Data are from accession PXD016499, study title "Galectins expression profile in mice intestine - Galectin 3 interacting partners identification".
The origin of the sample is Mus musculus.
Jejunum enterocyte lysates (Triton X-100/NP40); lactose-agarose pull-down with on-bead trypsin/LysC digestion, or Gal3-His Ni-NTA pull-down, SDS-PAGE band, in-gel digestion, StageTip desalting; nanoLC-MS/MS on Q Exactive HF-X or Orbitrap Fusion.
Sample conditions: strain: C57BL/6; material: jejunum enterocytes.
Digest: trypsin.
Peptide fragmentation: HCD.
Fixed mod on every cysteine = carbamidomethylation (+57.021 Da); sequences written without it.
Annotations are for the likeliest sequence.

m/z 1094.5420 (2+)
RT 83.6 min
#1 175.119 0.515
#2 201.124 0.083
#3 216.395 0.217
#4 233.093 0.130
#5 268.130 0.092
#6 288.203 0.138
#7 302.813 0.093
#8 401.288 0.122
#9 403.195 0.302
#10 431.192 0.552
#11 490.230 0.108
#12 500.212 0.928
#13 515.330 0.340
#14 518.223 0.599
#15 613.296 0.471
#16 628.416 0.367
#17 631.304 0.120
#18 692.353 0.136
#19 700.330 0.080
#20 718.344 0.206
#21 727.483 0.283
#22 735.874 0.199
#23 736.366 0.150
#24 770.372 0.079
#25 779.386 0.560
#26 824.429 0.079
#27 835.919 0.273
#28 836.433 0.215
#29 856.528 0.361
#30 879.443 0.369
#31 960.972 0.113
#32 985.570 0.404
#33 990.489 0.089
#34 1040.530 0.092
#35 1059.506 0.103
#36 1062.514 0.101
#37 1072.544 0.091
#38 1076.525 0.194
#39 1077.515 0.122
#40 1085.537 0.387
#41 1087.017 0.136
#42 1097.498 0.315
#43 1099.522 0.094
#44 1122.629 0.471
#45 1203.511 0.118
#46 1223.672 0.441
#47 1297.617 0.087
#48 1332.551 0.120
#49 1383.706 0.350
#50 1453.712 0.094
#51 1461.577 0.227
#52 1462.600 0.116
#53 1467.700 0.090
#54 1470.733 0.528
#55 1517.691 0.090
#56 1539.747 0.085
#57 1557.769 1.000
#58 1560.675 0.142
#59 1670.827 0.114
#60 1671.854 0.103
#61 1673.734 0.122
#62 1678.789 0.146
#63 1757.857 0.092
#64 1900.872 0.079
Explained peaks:
ion	m/z
y1	175.119
y2	288.203
y3	401.288
y4	515.330
y5	628.416
y6	727.483
y7	856.528
y8	985.570
y9	1122.629
y10	1223.672
y11	1383.706
y11^2+	692.353
y12	1470.733
y12^2+	735.874
y13	1557.769
y13^2+	779.386
y14	1670.827
y14^2+	835.919
y15	1757.857
y15^2+	879.443
y16^2+	960.972
b3	268.130
b4	431.192
b5	518.223
b6	631.304
b7	718.344
b11	1203.511
b12	1332.551
b13	1461.577
b14	1560.675
b15	1673.734
b17	1900.872
y12-17	1453.712
y13-18	1539.747
y13-18^2+	770.372
b5-18	500.212
b6-18	613.296
b7-18	700.330
a4	403.195
a5	490.230
precursor-18^2+	1085.537
int(SI)	201.124
Top candidate: IN(-17.03)GYSISSCTHEEVINLIR
How sure: 70%
Alternative assignments: something else 30%